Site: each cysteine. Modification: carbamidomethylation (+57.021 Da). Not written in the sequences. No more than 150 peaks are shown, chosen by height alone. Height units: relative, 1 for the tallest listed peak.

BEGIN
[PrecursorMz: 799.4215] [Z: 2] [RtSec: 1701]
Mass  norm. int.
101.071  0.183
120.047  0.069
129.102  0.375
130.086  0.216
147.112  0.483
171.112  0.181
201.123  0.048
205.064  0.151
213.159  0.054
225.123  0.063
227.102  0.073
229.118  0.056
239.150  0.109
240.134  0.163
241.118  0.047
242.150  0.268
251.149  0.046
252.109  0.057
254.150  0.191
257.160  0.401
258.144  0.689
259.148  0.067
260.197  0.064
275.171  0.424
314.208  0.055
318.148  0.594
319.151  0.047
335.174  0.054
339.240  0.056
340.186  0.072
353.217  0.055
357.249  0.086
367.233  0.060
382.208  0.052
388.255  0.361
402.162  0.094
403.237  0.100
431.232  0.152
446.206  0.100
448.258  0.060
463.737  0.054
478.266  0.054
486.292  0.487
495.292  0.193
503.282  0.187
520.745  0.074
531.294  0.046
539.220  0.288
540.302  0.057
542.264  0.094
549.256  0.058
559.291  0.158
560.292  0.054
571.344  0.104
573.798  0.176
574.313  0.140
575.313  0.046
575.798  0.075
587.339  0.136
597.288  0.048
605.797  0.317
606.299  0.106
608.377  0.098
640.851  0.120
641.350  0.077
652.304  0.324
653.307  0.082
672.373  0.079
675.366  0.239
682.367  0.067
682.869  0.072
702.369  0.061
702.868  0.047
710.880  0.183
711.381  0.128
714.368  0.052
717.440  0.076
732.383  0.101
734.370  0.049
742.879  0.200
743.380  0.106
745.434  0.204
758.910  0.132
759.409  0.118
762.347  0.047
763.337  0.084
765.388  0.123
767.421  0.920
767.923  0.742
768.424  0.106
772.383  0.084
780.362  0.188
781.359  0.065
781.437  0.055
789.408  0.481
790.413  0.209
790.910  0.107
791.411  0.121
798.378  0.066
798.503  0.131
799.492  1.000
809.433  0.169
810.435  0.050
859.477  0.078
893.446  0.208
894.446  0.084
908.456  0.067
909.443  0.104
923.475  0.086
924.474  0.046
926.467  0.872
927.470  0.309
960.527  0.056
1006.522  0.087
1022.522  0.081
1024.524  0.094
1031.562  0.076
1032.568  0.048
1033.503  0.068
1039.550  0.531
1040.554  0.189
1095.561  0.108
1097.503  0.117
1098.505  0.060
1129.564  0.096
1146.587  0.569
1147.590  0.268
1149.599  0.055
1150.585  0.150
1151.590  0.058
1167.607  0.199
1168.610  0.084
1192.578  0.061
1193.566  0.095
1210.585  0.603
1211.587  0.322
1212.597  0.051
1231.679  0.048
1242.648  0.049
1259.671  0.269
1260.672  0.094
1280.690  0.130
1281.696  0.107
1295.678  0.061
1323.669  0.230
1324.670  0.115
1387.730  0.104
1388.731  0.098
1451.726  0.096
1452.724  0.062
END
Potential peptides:
* IGM(ox)LQLHNTADIQK: almost certain, 99%
Modified residues: oxidation on M3
Elemental formula: C68H116N20O22S
Calculated mass: 1596.8294 Da
Precursor mass error: -0.6 ppm
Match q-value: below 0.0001
Fragment ions: immonium Q (101.071), y_1-H2O (129.102), y_1-NH3 (130.086), y_1 (147.112), b_2 (171.112), internal-DI-CO (201.123), internal-GM(ox) (205.064), internal-DI (229.118), internal-LQ (242.150), internal-LH (251.149), internal-HN (252.109), b_3-CH4SO (254.150), y_2-H2O (257.160), y_2-NH3 (258.144), y_2-NH3 isotope (259.148), y_2 (275.171), b_3 (318.148), b_3 isotope (319.151), b_4-CH4SO (367.233), y_3 (388.255), internal-NTAD (402.162), a_4 (403.237), b_4 (431.232), internal-GM(ox)LQ (446.206), y_8 2+ (463.737), b_5-CH4SO (495.292), y_4 (503.282), a_5 (531.294), b_5-NH3 (542.264), b_5 (559.291), b_5 isotope (560.292), y_5 (574.313), y_5 isotope (575.313), y_10-NH3 2+ (575.798), b_11-NH3 2+ (597.288), b_11 2+ (605.797), b_11 2+ isotope (606.299), b_6-CH4SO (608.377), y_11 2+ (640.851), y_11 2+ isotope (641.350), b_6 (672.373), y_6 (675.366), y_12-CH4SO 2+ (682.367), y_12-CH4SO 2+ isotope (682.869), y_13-CH4SO 2+ (710.880), y_13-CH4SO 2+ isotope (711.381), y_12 2+ (714.368), y_13-NH3 2+ (734.370), y_13 2+ (742.879), y_13 2+ isotope (743.380), b_7-CH4SO (745.434), parent-CH4SO 2+ (767.421), parent-CH4SO 2+ isotope (767.923), parent-CH4SO 2+ 2nd isotope (768.424), y_7-NH3 (772.383), a_7 (781.437), y_7 (789.408), y_7 isotope (790.413), y_7 2nd isotope (791.411), b_7 (809.433), b_7 isotope (810.435), b_8-CH4SO (859.477), y_8-H2O (908.456), y_8-NH3 (909.443), b_8 (923.475), b_8 isotope (924.474), y_8 (926.467), y_8 isotope (927.470), b_9-CH4SO (960.527), y_9-NH3 (1022.522), b_9 (1024.524), b_10-CH4SO (1031.562), b_10-CH4SO isotope (1032.568), y_9 (1039.550), y_9 isotope (1040.554), b_10 (1095.561), b_11-CH4SO (1146.587), b_11-CH4SO isotope (1147.590), y_10-H2O (1149.599), y_10-NH3 (1150.585), y_10-NH3 isotope (1151.590), y_10 (1167.607), y_10 isotope (1168.610), b_11-H2O (1192.578), b_11-NH3 (1193.566), b_11 (1210.585), b_11 isotope (1211.587), b_11 2nd isotope (1212.597), b_12-CH4SO (1259.671), b_12-CH4SO isotope (1260.672), y_11 (1280.690), y_11 isotope (1281.696), a_12 (1295.678), b_12 (1323.669), b_12 isotope (1324.670), b_13-CH4SO (1387.730), b_13-CH4SO isotope (1388.731), b_13 (1451.726), b_13 isotope (1452.724)

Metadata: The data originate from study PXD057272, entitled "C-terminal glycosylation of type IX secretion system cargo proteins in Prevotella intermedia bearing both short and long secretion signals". Sample organism: Prevotella intermedia ATCC 25611 = DSM 20706. Protease: trypsin. The instrument in this experiment was Orbitrap Fusion Lumos.